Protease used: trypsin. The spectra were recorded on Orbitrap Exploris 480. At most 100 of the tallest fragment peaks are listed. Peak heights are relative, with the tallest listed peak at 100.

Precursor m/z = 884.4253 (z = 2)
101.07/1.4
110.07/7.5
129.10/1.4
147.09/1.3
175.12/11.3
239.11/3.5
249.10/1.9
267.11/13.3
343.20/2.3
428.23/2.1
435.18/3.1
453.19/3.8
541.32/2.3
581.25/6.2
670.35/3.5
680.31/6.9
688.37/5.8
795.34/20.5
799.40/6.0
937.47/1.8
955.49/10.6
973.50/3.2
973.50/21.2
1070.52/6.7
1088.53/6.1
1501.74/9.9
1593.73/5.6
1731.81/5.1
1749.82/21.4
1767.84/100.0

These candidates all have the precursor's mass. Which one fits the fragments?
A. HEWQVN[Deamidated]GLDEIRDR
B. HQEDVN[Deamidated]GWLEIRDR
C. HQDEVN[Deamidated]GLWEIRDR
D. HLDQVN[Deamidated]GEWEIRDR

Which one? A, HEWQVN[Deamidated]GLDEIRDR.

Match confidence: 99%
Peak labels: 1767.84 (precursor), 973.50 (y8), 795.34 (b6), 267.11 (b2), 175.12 (y1), 955.49 (y8-H2O), 1501.74 (y12), 110.07 (Imm-H), 680.31 (b5), 1070.52 (y9-H2O), 581.25 (b4), 1088.53 (y9), 688.37 (y5), 1593.73 (b13), 453.19 (b3), 239.11 (a2), 435.18 (b3-H2O), 541.32 (y4-H2O), 428.23 (y3-H2O), 249.10 (b2-H2O), 101.07 (Imm-Q)